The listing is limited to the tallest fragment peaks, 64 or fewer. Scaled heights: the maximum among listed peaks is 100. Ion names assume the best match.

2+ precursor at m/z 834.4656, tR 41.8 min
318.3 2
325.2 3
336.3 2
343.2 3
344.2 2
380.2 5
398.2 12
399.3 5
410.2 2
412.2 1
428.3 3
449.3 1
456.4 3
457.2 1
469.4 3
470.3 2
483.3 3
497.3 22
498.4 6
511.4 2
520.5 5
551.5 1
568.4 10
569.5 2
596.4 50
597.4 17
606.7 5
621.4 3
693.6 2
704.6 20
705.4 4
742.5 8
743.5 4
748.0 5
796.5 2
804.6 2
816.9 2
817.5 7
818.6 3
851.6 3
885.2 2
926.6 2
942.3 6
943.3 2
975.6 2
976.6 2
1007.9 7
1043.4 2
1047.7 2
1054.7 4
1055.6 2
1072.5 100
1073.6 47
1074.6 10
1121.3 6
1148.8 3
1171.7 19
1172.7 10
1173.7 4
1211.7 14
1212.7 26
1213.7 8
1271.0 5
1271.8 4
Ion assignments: 520.5 y4 | 621.4 y5 | 817.5 y7 | 975.6 y9 | 1072.5 y10 | 1171.7 y11 | 704.6 y13(2+) | 398.2 b3 | 497.3 b4 | 596.4 b5 | 851.6 b8 | 1047.7 b10 | 1148.8 b11 | 1054.7 y10-H2O | 380.2 b3-H2O | 469.4 a4 | 568.4 a5 | 498.4 b4 iso1 | 597.4 b5 iso1 | 818.6 y7 iso1 | 976.6 y9 iso1 | 1073.6 y10 iso1 | 1172.7 y11 iso1
Assignment: LFHVVPGTPVTPFEK
ID confidence: highly likely
Modified residues: none | Formula: C81H122N18O20 | Calculated mass: 1666.9083 Da | Precursor mass error: +5.0 ppm | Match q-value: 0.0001 | Species: Trypanosoma brucei | Stretches of unproven order: L1-F2, G7-T8, P9-V10, P12-K15

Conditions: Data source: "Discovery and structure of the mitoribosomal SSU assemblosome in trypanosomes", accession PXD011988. Organism: Trypanosoma brucei brucei TREU927. Recorded for this sample: strain: TREU927; material: affinity-purified mitoribosomal small subunit assembly intermediate. The protease here was trypsin. Data were collected on LTQ Orbitrap Elite. Fragments were measured at unit resolution, so match them within 0.5 m/z.